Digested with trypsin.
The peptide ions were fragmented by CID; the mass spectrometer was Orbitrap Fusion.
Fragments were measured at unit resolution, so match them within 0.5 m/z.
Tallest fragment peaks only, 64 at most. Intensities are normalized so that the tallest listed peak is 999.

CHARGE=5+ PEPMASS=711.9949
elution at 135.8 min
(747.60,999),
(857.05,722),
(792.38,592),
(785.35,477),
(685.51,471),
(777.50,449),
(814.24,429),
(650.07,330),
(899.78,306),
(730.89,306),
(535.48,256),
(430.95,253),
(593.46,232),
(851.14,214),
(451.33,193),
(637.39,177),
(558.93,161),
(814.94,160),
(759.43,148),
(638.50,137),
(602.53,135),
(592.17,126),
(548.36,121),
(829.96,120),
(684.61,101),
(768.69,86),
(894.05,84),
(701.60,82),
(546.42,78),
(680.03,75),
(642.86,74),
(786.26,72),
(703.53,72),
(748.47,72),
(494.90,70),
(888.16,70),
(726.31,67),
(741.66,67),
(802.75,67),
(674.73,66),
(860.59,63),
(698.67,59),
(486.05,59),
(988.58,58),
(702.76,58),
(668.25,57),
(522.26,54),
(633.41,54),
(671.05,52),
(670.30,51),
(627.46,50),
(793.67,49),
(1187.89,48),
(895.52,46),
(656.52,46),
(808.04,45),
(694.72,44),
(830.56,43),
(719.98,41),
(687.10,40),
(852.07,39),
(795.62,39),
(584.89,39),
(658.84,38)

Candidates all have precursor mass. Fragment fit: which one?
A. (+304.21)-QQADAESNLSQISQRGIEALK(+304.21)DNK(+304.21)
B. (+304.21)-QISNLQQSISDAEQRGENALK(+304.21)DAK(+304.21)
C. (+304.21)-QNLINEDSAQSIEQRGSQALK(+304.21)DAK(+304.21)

Candidate B.

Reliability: 0.99
Interpreted peaks:
430.95  b5(2+)
451.33  y1
522.26  y2
535.48  y4(2+)
546.42  b2
558.93  b7(2+)
592.17  y5(2+)
602.53  b8(2+)
633.41  b3
637.39  y3
684.61  y7(2+)
747.60  y15(3+) or b4
777.50  y9(2+)
785.35  y16(3+)
795.62  b12(2+)
814.24  y17(3+)
851.14  b13-18(2+) or y18-18(3+)
857.05  y18(3+)
860.59  b5
899.78  y19(3+)
988.58  b6